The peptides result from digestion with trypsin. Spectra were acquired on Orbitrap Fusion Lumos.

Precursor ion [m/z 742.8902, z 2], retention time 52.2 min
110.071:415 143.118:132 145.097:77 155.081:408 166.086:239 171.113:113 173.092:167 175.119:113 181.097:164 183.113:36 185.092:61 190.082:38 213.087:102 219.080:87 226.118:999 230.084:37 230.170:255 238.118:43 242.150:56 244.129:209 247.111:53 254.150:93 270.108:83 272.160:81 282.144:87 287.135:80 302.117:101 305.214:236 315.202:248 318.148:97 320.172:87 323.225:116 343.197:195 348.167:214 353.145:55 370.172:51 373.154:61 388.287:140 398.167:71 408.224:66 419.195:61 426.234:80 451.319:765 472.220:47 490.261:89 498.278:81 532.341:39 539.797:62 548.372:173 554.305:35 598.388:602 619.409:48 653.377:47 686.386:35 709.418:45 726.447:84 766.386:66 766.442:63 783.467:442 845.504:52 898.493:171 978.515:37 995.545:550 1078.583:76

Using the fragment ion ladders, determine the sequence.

The precursor's neutral mass is 1483.766 Da, given m/z 742.8902 and charge 2+.

Beginning at water plus a proton (19.018), read the y ions from the C-terminus:
y1 451.319: +432.301 = K(+304.21)
y2 598.388: +147.069 = F
y3 726.447: +128.059 = Q
y4 783.467: +57.020 = G
y5 898.493: +115.026 = D
y6 995.545: +97.052 = P
End of the y ladder to MH+: 489.23 = a gap that this step does not resolve

Take a proton (1.007) as the start and read the b series from the N-terminus:
b2 173.092: +172.085 = a gap that fits A + T (order open)
b3 244.129: +71.037 = A
b4 343.197: +99.068 = V

b 343.197 plus y 995.545 differs from the neutral mass plus two protons by 147.04 = M(+15.99)

Sequence with mass gaps: {172.085}AVM(ox)PDGQFK(tmtpro).

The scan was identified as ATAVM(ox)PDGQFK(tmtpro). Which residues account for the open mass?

The gap of 172.085 is AT, calculated 172.085.
Whole peptide: calculated 1483.767 Da, measured 1483.766.

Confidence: very strong
Fragment matches:
* 451.32 = y1
* 598.39 = y2
* 726.45 = y3
* 783.47 = y4
* 898.49 = y5
* 995.55 = y6
* 498.28 = y6^2
* 173.09 = b2
* 244.13 = b3
* 343.20 = b4
* 709.42 = y3-NH3
* 766.44 = y4-NH3
* 978.52 = y6-NH3
* 1078.58 = y7-CH4SO
* 155.08 = b2-H2O
* 226.12 = b3-H2O
* 426.23 = b5-CH4SO
* 472.22 = b5-H2O
* 145.10 = a2
* 315.20 = a4
* 143.12 = internal AV-CO
* 171.11 = internal AV
* 185.09 = internal PD-CO
* 213.09 = internal PD
* 247.11 = internal VM(ox)
* 254.15 = internal TAV-H2O
* 270.11 = internal PDG
* 272.16 = internal TAV
* 318.15 = internal AVM(ox)
* 398.17 = internal PDGQ
* 419.20 = internal TAVM(ox)
* 305.21 = tag ion